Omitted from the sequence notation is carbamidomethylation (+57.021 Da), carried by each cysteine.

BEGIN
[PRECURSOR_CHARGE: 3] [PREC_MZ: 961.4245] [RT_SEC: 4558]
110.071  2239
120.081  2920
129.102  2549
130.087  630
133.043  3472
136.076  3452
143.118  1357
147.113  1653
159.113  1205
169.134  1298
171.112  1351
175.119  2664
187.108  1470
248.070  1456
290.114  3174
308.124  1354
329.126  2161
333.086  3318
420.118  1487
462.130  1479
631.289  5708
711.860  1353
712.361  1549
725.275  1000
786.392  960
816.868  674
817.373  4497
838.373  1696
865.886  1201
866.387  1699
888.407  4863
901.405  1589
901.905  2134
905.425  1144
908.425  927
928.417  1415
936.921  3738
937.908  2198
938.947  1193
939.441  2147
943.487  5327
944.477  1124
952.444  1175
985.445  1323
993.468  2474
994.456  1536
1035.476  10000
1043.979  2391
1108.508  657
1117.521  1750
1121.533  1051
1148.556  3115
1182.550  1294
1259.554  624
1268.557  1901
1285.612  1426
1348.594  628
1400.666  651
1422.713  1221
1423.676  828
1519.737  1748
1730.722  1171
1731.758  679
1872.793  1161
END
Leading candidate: VSCGDEFTIAATDDNHIFAWGNGGNGR isolated at M+1
ID confidence: 90%
Modified residues: only the fixed ones
Backbone bonds with an ion: 15 of 26
Protein match: Serine/threonine-protein kinase Nek9 (NEK9, Q8TD19)
Precursor neutral mass: 2881.252 Da (M+1 peak)
Order taken from the database: V1-S2, C3-E6, T12-N15, G21-G24, N25-G26
Interpreted peaks:
m/z 175.12: y1
m/z 631.29: y7
m/z 817.37: y8
m/z 888.41: y9
m/z 1035.48: y10
m/z 1148.56: y11
m/z 1285.61: y12
m/z 865.89: y16++
m/z 901.41: y17++
m/z 936.92: y18++
m/z 993.47: y19++
m/z 1043.98: y20++
m/z 1117.52: y21++
m/z 187.11: b2
m/z 1268.56: b24++
m/z 928.42: y18-NH3++
m/z 1108.51: y21-H2O++
m/z 329.13: b3-H2O
m/z 1259.55: b24-H2O++
m/z 159.11: a2
m/z 248.07: int(SC)
m/z 333.09: int(CGD)
m/z 420.12: int(SCGD)
m/z 462.13: int(CGDE)
m/z 110.07: H immonium
m/z 120.08: F immonium
m/z 133.04: C(cam) immonium
m/z 866.39: y16++ isotope
m/z 901.91: y17++ isotope

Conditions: The sample analysed here came from Homo sapiens. Recorded for this sample: material: liver tissue; method: LC-MS/MS, Q Exactive HF. Peptides were generated by digestion with trypsin. Fragmentation was carried out by HCD.